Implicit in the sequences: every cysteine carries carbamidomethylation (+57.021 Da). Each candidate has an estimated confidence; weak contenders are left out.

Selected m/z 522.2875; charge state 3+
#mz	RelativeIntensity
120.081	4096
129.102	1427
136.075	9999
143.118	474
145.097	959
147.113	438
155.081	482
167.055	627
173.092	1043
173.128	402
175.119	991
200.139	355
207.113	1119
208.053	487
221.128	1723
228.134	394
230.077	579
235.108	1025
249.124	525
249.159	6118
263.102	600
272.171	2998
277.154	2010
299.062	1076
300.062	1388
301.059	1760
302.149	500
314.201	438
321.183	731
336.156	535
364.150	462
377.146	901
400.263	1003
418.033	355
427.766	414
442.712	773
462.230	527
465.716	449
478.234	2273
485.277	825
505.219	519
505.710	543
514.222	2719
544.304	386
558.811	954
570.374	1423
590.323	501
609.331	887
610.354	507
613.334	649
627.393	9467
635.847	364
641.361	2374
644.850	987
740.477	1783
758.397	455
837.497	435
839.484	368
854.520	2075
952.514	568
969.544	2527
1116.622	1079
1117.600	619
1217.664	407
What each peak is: 120.081 imm. F | 136.075 imm. Y | 145.097 internal-AT-CO | 155.081 internal-AT-H2O | 173.092 internal-AT | 175.119 y1+ | 200.139 internal-NI-CO | 207.113 internal-YA-CO | 221.128 internal-TF-CO | 228.134 internal-NI | 230.077 internal-DN | 235.108 internal-YA | 249.124 internal-TF | 249.159 a2+ | 263.102 internal-FD | 272.171 y2+ | 277.154 b2+ | 314.201 y6++ | 336.156 internal-YAT | 364.150 internal-TFD | 377.146 internal-FDN | 400.263 y3+ | 427.766 y8++ | 485.277 y9++ | 558.811 y10++ | 570.374 y5+ | 609.331 y11++ | 627.393 y6+ | 635.847 y12-H2O++ | 644.850 y12++ | 740.477 y7+ | 837.497 y8-NH3+ | 854.520 y8+ | 952.514 y9-NH3+ | 969.544 y9+ | 1116.622 y10+ | 1217.664 y11+
Peptide call: IYATFDNIGGLKPR (99%)
Mods: none; Formula: C72H113N19O20; Precursor mass error: -0.2 ppm; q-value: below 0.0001; Measured neutral mass: 1563.841 Da

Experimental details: Protease used: trypsin. Fragmentation: HCD; instrument: Q Exactive.